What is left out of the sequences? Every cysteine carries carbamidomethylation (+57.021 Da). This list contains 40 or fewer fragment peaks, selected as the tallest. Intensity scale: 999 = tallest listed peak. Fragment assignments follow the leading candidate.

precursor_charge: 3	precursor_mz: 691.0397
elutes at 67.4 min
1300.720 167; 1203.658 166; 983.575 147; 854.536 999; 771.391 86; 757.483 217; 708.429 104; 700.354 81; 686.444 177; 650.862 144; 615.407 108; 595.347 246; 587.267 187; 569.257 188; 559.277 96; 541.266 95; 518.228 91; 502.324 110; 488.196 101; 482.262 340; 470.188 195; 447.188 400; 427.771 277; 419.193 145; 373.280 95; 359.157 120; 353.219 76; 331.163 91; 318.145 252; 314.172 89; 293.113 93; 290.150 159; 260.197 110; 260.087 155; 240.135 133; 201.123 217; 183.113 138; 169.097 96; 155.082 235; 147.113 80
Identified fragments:
- y1, 147.113
- y2, 260.197
- y3, 373.280
- y4, 502.324
- y5, 615.407
- y6, 686.444
- y7, 757.483
- y8, 854.536
- y8²⁺, 427.771
- y9, 983.575
- y11, 1203.658
- y12, 1300.720
- y12²⁺, 650.862
- b5, 488.196
- b6, 587.267
- b7, 700.354
- b8, 771.391
- b5-H2O, 470.188
- b6-H2O, 569.257
- a2, 201.123
- int(PG), 155.082
- int(AP), 169.097
- int(PAA), 240.135
- int(SDG), 260.087
- int(YE), 293.113
- int(ALE), 314.172
- int(PGY), 318.145
- int(PAAL), 353.219
- int(VSDG), 359.157
- int(PGYE), 447.188
- int(PAALE), 482.262
- int(PAALEI), 595.347
Peptide call: EVSDGVIAPGYEPAALEILK, 99%
Formula: C94H151N21O31; Mass error: +4.2 ppm; Share of listed intensity explained: 87%; Backbone bonds with an ion: 14 of 19; Protein: MGS-like domain-containing protein (BJF96_g4752, A0A2J8CVR0); Residues: 335-354; Precursor neutral mass: 2070.097 Da

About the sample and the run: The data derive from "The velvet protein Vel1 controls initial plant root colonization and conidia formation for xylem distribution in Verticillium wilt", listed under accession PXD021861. Material from Verticillium dahliae JR2 was analysed. Experimental condition: strain: JR2; material: vegetative mycelium; medium: potato dextrose medium; time: 72 h growth; extract: GFP-Trap affinity pull-down eluate. Digestion protease: trypsin. Instrument: Q Exactive HF (fragmentation by HCD).